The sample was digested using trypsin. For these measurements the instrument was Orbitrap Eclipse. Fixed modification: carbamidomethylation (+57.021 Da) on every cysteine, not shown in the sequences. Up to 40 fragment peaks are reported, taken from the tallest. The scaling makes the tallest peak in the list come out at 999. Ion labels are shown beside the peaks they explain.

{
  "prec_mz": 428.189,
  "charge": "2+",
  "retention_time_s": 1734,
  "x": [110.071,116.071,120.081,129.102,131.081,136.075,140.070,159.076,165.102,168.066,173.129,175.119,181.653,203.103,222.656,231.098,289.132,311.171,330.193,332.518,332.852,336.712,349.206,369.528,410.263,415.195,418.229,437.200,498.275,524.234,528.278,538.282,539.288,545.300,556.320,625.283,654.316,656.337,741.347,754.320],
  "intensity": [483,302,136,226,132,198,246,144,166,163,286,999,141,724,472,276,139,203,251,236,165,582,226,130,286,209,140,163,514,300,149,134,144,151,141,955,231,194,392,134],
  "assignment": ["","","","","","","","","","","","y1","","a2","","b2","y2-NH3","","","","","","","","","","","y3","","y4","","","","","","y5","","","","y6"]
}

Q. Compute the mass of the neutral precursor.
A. It comes to 854.363 Da, via (m/z − 1.00728) × 2.

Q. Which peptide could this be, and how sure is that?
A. {"TETSMMR": "99%"}